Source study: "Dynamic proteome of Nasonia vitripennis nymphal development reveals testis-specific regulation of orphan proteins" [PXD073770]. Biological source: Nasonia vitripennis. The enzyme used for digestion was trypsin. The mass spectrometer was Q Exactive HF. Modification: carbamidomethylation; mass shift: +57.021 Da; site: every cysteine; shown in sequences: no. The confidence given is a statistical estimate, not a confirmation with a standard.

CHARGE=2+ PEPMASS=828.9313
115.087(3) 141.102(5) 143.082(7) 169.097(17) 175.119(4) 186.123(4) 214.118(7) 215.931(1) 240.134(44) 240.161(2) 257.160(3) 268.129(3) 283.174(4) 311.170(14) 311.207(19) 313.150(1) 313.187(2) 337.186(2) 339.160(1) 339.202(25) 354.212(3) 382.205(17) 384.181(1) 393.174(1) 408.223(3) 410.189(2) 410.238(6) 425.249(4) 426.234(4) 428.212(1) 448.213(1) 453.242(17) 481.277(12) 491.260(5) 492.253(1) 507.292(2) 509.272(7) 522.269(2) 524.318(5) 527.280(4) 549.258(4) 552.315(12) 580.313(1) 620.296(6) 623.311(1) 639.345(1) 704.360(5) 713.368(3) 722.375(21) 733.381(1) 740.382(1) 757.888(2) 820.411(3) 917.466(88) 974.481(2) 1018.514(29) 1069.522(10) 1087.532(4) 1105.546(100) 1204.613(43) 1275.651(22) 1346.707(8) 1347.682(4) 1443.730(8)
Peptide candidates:
1) AAAPAAVSTPSLATSGER - near certain
PTMs: none
Intensity explained: 85%
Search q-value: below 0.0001
Protein: Acetyltransferase component of pyruvate dehydrogenase complex (100122952, A0A7M7QK68)
Protein positions: 188-205
Species: Nasonia vitripennis
Stretches of unproven order: S15-E17
Ion assignments: 115.087 [a2]; 141.102 [AP-CO internal]; 143.082 [b2]; 169.097 [AP internal]; 175.119 [y1]; 186.123 [a3]; 214.118 [b3]; 240.134 [AAP internal]; 283.174 [a4]; 311.170 [b4]; 339.202 [PAAV internal]; 354.212 [a5]; 382.205 [b5]; 425.249 [a6]; 426.234 [PAAVS internal]; 448.213 [y4]; 453.242 [b6]; 524.318 [a7]; 527.280 [PAAVST internal]; 549.258 [y5]; 552.315 [b7]; 620.296 [y6]; 639.345 [b8]; 713.368 [y15-H2O^2]; 722.375 [y15^2]; 733.381 [y7]; 740.382 [b9]; 757.888 [y16^2]; 820.411 [y8]; 917.466 [y9]; 1018.514 [y10]; 1087.532 [y11-H2O]; 1105.546 [y11]; 1204.613 [y12]; 1275.651 [y13]; 1346.707 [y14]; 1443.730 [y15]